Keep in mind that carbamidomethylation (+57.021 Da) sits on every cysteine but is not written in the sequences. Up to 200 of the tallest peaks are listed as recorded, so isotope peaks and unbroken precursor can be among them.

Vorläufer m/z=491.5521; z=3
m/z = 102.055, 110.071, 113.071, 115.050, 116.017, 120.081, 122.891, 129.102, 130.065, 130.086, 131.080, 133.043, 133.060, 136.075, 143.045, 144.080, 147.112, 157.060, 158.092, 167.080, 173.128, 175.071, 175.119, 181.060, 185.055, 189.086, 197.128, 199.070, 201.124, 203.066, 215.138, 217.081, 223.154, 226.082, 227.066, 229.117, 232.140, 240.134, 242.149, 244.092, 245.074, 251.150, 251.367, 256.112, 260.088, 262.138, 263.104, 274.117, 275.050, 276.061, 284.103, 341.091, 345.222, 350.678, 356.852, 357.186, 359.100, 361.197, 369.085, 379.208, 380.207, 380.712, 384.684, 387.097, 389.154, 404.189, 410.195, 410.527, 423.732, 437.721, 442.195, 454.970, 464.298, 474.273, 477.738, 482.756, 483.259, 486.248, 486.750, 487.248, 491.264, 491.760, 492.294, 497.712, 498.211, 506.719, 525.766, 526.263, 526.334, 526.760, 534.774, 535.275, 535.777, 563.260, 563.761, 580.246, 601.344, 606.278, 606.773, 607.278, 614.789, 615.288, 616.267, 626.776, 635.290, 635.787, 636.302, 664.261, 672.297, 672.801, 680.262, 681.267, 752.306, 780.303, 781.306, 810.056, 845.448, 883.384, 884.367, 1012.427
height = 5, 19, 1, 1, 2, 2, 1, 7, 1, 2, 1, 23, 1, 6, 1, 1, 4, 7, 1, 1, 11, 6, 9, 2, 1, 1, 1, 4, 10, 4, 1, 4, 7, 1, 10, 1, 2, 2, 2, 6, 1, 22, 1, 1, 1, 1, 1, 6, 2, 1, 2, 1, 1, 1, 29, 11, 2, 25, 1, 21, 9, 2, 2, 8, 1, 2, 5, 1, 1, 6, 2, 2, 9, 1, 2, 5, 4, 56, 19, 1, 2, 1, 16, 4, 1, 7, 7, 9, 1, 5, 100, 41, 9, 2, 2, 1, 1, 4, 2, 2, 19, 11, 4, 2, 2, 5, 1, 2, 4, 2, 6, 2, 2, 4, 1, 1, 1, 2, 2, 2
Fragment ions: 175.119 -> y1 +R | 232.140 -> y2 +G | 345.222 -> y3 +L | 437.721 -> y7^2+ | 486.248 -> y8^2+ +P | 534.774 -> y9^2+ +P | 356.852 -> y9^3+ | 614.789 -> y10^2+ +C | 410.195 -> y10^3+ | 672.297 -> y11^2+ +D | 245.074 -> b2 +ED | 158.092 -> y1-NH3 | 477.738 -> y8-NH3^2+ | 525.766 -> y9-H2O^2+ | 526.263 -> y9-NH3^2+ | 606.278 -> y10-NH3^2+ | 227.066 -> b2-H2O | 387.097 -> b3-H2O | 102.055 -> a1 | 217.081 -> a2 | 276.061 -> internal-DC | 133.043 -> Imm-C(cam) | 357.186 -> y9^3+ isotope | 410.527 -> y10^3+ isotope | 486.750 -> y8^2+ isotope | 487.248 -> y8^2+ 2nd isotope | 535.275 -> y9^2+ isotope | 535.777 -> y9^2+ 2nd isotope | 615.288 -> y10^2+ isotope | 672.801 -> y11^2+ isotope
Top hit: EDCPPDREELGR (99%)
Mods: only the fixed ones
Explained intensity: 54%
Bonds covered: 8 of 11
Protein: FAD-linked sulfhydryl oxidase ALR (GFER, P55789)
Protein positions: 93-104
Observed mass: 1471.634 Da

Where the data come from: Sampled organism(s): Homo sapiens. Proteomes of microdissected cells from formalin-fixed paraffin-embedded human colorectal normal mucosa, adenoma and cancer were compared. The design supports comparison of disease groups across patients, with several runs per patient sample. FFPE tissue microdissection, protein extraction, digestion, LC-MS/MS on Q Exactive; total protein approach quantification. The sample: material: colorectal tissue, microdissected cells (FFPE); clinical group: normal mucosa. Proteins were cut into peptides with trypsin. Fragmentation: HCD.